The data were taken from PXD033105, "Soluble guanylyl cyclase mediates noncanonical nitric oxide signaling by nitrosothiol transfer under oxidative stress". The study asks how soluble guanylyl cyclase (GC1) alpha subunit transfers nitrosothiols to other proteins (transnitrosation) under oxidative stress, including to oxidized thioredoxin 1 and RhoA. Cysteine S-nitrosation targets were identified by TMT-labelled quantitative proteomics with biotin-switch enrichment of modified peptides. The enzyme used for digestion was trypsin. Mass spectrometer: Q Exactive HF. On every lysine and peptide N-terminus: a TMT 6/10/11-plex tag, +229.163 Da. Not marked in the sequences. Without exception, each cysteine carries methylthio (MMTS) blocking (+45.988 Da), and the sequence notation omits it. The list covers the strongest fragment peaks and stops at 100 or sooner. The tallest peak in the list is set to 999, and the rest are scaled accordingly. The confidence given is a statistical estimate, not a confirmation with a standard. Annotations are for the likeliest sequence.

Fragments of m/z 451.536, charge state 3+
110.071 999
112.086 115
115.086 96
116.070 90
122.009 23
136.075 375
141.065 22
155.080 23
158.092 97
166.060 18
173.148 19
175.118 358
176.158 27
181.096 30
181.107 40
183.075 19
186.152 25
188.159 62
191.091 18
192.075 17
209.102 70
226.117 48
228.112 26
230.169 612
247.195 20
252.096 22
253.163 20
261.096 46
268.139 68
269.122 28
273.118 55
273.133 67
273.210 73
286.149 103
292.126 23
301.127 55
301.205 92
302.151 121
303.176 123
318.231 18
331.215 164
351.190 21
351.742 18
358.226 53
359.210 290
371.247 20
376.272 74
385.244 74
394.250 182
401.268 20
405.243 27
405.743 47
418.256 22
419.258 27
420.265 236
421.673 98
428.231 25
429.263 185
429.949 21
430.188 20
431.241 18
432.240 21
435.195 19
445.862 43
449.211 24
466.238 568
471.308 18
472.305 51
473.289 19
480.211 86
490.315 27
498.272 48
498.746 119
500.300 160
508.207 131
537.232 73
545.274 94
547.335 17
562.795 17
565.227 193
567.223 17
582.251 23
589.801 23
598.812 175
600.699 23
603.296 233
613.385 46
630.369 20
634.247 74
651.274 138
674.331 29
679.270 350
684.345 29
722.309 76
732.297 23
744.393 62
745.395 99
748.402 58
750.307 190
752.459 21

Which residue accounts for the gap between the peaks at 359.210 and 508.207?
A residue mass of 148.997, that of cysteine (C) with methylthio (MMTS) blocking, matches the observed gap of 148.997.

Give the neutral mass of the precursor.
In daltons, 1351.586, from (m/z − 1.00728) × 3.

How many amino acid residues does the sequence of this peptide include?
The peptide is 9 residues long.

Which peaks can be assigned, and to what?
imm(H)	110.071
imm(R-NH3)	112.086
imm(Y)	136.075
y1-NH3+	158.092
y1+	175.118
int(AH-CO)	181.107
int(AH)	209.102
whole tag	230.169
int(HY-CO)	273.133
y2-NH3+	286.149
int(YQ)	292.126
int(HY)	301.127
y4++	302.151
y2+	303.176
a1+	331.215
b1+	359.210
precursor-NH3+++	445.862
y3-NH3+	449.211
y3+	466.238
a2+	480.211
b2+	508.207
a3+	537.232
b3+	565.227
y4+	603.296
a4+	651.274
y5+	674.331
b4+	679.270
a5+	722.309
b5-H2O+	732.297
b5+	750.307

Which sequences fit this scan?
1. ECGNAHYQR [0.99]